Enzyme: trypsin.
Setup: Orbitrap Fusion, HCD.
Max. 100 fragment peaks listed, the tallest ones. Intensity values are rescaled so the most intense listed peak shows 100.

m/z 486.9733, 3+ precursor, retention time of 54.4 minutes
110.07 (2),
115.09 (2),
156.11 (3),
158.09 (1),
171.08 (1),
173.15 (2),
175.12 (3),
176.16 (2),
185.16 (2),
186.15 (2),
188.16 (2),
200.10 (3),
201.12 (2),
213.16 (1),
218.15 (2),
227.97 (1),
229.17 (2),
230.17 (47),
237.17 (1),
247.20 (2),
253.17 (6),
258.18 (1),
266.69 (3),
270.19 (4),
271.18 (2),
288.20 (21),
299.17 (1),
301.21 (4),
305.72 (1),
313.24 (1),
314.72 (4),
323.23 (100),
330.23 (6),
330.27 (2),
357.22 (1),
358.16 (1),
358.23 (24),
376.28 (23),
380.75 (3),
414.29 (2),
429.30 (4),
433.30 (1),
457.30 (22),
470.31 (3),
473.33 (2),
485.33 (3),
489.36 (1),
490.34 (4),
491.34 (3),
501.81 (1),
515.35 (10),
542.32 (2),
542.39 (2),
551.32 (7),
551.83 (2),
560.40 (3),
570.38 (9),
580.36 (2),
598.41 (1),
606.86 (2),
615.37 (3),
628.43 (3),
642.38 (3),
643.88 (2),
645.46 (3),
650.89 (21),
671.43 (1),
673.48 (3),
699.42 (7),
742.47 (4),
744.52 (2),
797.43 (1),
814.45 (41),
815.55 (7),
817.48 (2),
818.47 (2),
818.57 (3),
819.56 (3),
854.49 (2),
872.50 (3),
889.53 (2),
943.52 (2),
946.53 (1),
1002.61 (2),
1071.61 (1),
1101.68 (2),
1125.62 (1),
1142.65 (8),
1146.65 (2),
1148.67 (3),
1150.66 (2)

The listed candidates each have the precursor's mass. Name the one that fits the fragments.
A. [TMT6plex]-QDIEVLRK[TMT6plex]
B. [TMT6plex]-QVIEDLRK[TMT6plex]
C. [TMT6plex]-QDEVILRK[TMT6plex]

Choice B ([TMT6plex]-QVIEDLRK[TMT6plex]).

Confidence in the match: 99%
Fragment annotation: y1 376.28; y2++ 266.69; y3 645.46; y3++ 323.23; y4++ 380.75; y5 889.53; y6 1002.61; y6++ 501.81; y7 1101.68; b1 358.23; b2 457.30; b3 570.38; b4 699.42; b5 814.45; b7++ 542.32; y2-NH3 515.35; y2-NH3++ 258.18; y3-NH3 628.43; y3-NH3++ 314.72; y5-NH3 872.50; b5-NH3 797.43; a1 330.23; a2 429.30; a3 542.39; a4 671.43; internal VI-CO 185.16; internal VI 213.16; internal LR 270.19; internal IED 358.16; intact tag 230.17